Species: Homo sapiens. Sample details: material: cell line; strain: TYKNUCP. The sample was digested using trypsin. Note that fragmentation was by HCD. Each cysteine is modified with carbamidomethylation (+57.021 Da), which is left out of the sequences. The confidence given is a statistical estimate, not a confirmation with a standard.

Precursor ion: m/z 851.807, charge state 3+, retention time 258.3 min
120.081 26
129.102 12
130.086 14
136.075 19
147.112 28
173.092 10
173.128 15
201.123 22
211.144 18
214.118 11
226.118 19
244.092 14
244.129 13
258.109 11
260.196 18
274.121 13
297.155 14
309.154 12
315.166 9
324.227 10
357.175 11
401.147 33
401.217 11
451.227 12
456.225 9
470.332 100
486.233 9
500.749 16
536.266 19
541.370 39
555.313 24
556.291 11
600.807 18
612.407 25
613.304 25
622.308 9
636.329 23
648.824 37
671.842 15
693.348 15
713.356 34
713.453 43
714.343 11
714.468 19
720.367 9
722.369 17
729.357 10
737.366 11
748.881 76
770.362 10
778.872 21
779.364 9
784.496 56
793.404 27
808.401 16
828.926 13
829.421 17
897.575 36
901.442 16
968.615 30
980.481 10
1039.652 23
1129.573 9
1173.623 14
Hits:
  ISPSGIDSATTVAAATAAAIATAAPLIK, 90%
Chemical formula: C112H193N29O38
Share of listed intensity explained: 43%
Bond coverage: 13 of 27
Protein match: Protein TALPID3 (KIAA0586, Q9BVV6)
Protein positions: 153-180
Protein's organism: Homo sapiens
Stretches of unproven order: I1-S2, P3-I6, D7-V12, A13-A17, P25-L26
Identified fragments:
- y1-H2O, 129.102
- y1-NH3, 130.086
- y1, 147.112
- a2, 173.128
- b2, 201.123
- int AAA, 214.118
- int AAT-H2O, 226.118
- int AAT, 244.129
- y2, 260.196
- int AAAT, 315.166
- int PLI, 324.227
- y4, 470.332
- y5, 541.370
- b6, 555.313
- y6, 612.407
- y7, 713.453
- y8, 784.496
- y9, 897.575
- y10, 968.615
- y11, 1039.652
- b12, 1129.573